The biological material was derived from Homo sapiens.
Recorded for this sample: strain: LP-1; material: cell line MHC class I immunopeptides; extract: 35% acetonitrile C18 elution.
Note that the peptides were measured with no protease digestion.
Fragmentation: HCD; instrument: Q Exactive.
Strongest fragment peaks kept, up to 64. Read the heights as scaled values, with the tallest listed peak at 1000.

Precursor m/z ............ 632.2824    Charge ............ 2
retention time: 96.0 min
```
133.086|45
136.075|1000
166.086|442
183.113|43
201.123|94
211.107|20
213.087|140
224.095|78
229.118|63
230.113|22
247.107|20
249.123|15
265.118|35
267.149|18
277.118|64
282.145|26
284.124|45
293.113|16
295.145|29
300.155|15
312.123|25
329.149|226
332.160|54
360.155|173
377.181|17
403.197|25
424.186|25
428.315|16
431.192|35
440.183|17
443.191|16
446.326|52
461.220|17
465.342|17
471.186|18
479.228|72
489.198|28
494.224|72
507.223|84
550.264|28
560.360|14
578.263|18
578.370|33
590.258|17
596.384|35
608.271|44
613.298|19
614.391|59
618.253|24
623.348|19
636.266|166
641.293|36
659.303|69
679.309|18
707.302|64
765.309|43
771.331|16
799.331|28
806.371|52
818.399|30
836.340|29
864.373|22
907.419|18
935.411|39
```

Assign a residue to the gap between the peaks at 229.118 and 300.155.
A residue mass of 71.037, that of alanine (A), matches the observed gap of 71.037.

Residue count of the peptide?
10 residues.

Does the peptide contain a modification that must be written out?
Negative.

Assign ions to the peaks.
imm. Y = 136.075; y1 = 166.086; y2 = 329.149; internal-PDF = 360.155; internal-PDFFE = 636.266; internal-PD = 213.087; a2 = 201.123; internal-PDFF = 507.223; b5-H2O = 494.224; b6 = 659.303; internal-FE = 277.118; b2 = 229.118; b7 = 806.371; internal-APD = 284.124; b8 = 935.411; b6-H2O = 641.293; internal-APDF = 431.192; internal-EY-CO = 265.118; internal-FF = 295.145; internal-PDFFEY = 799.331; b3-H2O = 282.145; internal-FFE = 424.186; b2-H2O = 211.107; a8 = 907.419; internal-FF-CO = 267.149; y3-H2O = 440.183; internal-EY = 293.113; b3 = 300.155; internal-FE-CO = 249.123

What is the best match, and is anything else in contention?
EVAPDFFEYF
ID confidence: confident, 99%
Next best: none found

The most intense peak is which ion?
m/z 136.075 is due to imm. Y, that is, the immonium ion of tyrosine.

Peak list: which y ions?
y1 and y2.

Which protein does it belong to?
Alpha-1,3-mannosyl-glycoprotein 2-beta-N-acetylglucosaminyltransferase (MGAT1, P26572), residues 213 to 222.